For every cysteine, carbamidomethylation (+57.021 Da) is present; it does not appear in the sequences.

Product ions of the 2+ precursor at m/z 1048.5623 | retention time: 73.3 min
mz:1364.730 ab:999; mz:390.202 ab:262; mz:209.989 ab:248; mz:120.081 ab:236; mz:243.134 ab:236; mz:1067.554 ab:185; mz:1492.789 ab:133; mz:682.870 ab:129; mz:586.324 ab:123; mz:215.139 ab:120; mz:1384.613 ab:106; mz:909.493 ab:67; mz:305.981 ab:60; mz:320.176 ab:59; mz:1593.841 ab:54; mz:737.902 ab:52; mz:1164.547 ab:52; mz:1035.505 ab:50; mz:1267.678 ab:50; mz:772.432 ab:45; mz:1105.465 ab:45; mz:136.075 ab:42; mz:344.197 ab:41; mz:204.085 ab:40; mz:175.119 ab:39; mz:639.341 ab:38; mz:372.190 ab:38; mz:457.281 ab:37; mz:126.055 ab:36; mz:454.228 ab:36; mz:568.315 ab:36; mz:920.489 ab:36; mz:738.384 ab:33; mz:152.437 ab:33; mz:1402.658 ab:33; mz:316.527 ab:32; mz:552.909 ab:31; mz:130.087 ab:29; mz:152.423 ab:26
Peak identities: 175.119 -> y(1); 772.432 -> y(6); 909.493 -> y(7); 1067.554 -> y(9); 1267.678 -> y(11); 1364.730 -> y(12); 682.870 -> y(12)^2; 1492.789 -> y(13); 1593.841 -> y(14); 243.134 -> b(2); 390.202 -> b(3); 738.384 -> y(13)-17^2; 372.190 -> b(3)-18; 586.324 -> b(5)-18; 215.139 -> a(2); 120.081 -> imm F
Best match: ELFLTQPTVSAHIQNLER (very strong, 99%)
Mods: none
Molecular formula: C93H150N26O29
Calculated monoisotopic mass: 2095.1062 Da
Matched intensity: 70%
Bonds covered: 10 of 17

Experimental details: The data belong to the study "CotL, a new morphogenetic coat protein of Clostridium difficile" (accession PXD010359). Origin (species): Clostridioides difficile 630. Spore protein pellets in 8 M urea/100 mM NH4HCO3, sonicated, reduced (TCEP), alkylated (iodoacetamide), digested with Lys-C then trypsin, C18 desalted; nLC-1000 coupled to Q Exactive HF, DDA. Conditions of this sample: strain: 630; material: spores; extract: total spore proteins, urea 8 M. The digesting enzyme was trypsin. MS2 spectra: HCD, acquired on Q Exactive HF.